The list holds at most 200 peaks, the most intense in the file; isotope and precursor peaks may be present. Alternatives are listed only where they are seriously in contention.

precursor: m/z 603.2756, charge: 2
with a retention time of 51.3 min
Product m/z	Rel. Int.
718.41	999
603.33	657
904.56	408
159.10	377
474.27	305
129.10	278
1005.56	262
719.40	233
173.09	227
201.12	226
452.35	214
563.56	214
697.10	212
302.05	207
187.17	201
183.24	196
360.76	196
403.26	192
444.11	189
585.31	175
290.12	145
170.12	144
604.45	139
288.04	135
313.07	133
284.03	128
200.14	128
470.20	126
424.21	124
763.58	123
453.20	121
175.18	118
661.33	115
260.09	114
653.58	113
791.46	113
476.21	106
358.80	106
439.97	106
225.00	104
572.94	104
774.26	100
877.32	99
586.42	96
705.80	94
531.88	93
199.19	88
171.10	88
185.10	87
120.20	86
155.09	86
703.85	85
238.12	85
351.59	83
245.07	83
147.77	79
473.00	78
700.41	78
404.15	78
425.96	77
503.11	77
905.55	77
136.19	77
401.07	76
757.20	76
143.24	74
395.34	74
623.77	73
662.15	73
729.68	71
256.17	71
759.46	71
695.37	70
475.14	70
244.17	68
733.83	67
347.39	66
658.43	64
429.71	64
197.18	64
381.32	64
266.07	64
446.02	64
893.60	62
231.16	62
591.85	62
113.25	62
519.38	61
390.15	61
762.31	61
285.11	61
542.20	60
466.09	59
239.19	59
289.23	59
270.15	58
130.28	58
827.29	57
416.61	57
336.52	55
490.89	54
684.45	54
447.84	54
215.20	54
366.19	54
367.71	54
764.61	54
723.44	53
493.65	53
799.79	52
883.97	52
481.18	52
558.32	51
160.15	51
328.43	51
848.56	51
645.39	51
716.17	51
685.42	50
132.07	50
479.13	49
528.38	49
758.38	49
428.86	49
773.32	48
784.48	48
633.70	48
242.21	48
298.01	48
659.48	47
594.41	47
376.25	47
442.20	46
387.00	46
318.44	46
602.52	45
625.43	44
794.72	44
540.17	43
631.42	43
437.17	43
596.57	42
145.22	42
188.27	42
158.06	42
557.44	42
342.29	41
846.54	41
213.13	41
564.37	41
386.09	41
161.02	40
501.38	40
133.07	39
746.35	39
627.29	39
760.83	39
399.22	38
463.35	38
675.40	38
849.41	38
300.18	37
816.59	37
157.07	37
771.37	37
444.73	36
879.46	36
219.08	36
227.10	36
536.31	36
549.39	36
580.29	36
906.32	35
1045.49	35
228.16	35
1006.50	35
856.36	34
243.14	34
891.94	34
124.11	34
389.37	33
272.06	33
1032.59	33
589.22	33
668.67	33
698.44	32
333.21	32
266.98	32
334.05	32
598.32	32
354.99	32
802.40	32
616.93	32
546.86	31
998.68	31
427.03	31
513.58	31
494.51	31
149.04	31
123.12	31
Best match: EATWDEALDR 99%
PTMs: none
Calculated monoisotopic mass: 1204.5360 Da
Error: +0.5 ppm
Cleavages seen: 7 of 9
Protein match: Tungsten-containing formate dehydrogenase, alpha subunit (fdh1A, A0A2N9AIY3)
Neutral mass: 1204.537 Da
Stretches of unproven order: E1-A2, D5-E6
Assignments:
175.18 y1
290.12 y2
403.26 y3
474.27 y4
718.41 y6
904.56 y7
1005.56 y8
201.12 b2
302.05 b3
183.24 b2-H2O
284.03 b3-H2O
470.20 b4-H2O
173.09 a2
585.31 b5-H2O or y5-H2O
159.10 imm. W
475.14 y4 13C
719.40 y6 13C
905.55 y7 13C
1006.50 y8 13C

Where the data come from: Sample origin: Methylorubrum extorquens PA1. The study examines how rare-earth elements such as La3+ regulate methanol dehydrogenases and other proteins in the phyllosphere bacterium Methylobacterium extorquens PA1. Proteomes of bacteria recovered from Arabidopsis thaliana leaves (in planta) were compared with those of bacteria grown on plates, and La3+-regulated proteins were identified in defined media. Enzyme used for proteolysis: trypsin. MS2 spectra: HCD, acquired on Orbitrap Fusion. Fragments were measured at unit resolution, so match them within 0.5 m/z.